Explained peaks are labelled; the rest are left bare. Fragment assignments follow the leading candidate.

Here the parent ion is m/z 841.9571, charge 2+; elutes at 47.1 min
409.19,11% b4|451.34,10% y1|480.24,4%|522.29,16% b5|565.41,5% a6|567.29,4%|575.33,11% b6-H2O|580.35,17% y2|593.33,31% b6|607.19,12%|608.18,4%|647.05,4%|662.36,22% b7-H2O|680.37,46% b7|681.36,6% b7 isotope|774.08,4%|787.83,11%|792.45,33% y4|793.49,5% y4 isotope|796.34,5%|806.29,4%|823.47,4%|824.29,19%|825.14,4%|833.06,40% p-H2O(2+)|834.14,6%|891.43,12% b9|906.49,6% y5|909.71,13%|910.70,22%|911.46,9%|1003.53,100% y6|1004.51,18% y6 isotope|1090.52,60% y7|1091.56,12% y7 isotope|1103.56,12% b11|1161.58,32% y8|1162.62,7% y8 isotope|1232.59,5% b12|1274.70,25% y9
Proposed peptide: HSAILASPNPDEK(tmtpro) [high, 99%]
Elemental formula: C67[13C]7H120N18[15N]2O24; Calculated monoisotopic mass: 1681.8960 Da; Mass error: +2.2 ppm; Bonds covered: 8 of 12; From protein: Syntaxin-1A (Stx1a, P32851); Position in protein: 58-70; Order not fixed by the main ion series: H1-I4, P10-D11

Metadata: organism=Rattus norvegicus. Sample details: strain: Sprague Dawley; material: supraoptic nucleus (neuronal cell bodies); group: treatments mixed within TMT plex: control and 48 h water deprivation; fraction: 13. The proteins underwent trypsin digestion. Acquired on Orbitrap Fusion Lumos with CID. Fragment masses are of low resolution, good to about 0.5 m/z.